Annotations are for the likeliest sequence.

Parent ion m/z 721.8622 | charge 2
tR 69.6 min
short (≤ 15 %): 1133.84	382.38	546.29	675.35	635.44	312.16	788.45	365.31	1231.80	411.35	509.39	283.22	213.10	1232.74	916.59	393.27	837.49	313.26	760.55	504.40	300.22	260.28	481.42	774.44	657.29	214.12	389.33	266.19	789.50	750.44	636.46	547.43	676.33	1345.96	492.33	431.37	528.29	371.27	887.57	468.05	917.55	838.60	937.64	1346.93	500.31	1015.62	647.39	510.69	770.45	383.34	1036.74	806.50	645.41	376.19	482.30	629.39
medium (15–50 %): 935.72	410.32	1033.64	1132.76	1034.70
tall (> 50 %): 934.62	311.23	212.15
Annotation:
y2 +LK	260.28
y3 +E	389.33
y4 +D	504.40
y5 +M	635.44
y6 +D	750.44
y7 +S	837.49
y8 +P	934.62
y8²⁺	468.05
y9 +V	1033.64
y10 +V	1132.76
y11 +V	1231.80
b2 +PN	212.15
b3 +V	311.23
b4 +V	410.32
b5 +V	509.39
y3-H2O	371.27
y8-H2O	916.59
y9-H2O	1015.62
b4-NH3	393.27
b5-NH3	492.33
a3	283.22
a4	382.38
a5	481.42
b4 isotope	411.35
y5 isotope	636.46
y7 isotope	838.60
y8 isotope	935.72
y9 isotope	1034.70
y10 isotope	1133.84
y11 isotope	1232.74
Possible sequences:
#1 PNVVVPSDMDELK: confident, 99%
Calculated mass: 1441.7123 Da; Mass error: -1.7 ppm; Intensity explained: 79%; Bonds covered: 10 of 12; Cleavage: one end was not made by the enzyme; Stretches of unproven order: P1-N2, L12-K13

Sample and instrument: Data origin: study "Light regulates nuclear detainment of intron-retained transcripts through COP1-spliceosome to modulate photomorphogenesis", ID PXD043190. organism=Arabidopsis thaliana. The sample: genotype: DCS4 overexpression (Flag tag); treatment: immunoprecipitation bait DCS4 (Flag tag). Peptides were produced with trypsin as the protease. MS instrument: Orbitrap Fusion | fragmentation: HCD. Fragment tolerance: 0.5 m/z.